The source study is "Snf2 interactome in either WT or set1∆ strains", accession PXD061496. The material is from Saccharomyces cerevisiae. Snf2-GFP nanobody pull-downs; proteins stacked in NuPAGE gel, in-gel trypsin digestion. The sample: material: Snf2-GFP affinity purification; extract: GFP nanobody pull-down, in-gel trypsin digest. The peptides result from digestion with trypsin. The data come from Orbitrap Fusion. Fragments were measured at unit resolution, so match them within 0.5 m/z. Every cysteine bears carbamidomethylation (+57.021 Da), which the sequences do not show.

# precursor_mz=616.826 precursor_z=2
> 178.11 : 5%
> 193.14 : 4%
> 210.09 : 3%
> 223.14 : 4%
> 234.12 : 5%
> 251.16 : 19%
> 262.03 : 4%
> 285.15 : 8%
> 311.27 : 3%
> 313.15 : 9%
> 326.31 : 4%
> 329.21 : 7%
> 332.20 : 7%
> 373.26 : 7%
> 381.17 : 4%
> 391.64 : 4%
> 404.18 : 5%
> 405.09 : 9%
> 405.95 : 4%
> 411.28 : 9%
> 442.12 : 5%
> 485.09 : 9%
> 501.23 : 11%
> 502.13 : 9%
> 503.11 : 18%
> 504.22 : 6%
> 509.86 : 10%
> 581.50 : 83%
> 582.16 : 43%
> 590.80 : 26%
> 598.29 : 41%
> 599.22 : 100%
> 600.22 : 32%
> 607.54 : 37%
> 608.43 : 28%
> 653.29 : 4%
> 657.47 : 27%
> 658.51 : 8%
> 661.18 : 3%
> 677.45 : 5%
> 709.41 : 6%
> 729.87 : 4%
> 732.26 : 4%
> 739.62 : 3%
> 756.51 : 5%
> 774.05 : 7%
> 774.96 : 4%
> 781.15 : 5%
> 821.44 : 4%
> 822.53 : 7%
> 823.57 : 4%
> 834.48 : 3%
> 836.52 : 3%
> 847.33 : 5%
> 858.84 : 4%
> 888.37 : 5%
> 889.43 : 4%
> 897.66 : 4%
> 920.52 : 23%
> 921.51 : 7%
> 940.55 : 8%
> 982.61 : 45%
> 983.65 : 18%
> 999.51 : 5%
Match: LHCLNTLFSK
How sure: almost certain
Elemental formula: C55H89N15O15S
Share of listed intensity explained: 20%
Cleavages seen: 5 of 9
From protein: ATP-dependent RNA helicase DHH1 (DHH1, P39517)
Protein positions: 271-280
Species: Saccharomyces cerevisiae
Observed mass: 1231.637 Da
Order taken from the database: L1-H2, N5-L7, S9-K10
Ion assignments: a2 (223.14), y2 (234.12), b2 (251.16), y3 (381.17), b3 (411.28), precursor-H2O++ (607.54), y6 (709.41), y7 (822.53), y7 isotope (823.57), b7-H2O (834.48), y8 (982.61), y8 isotope (983.65), b8 (999.51)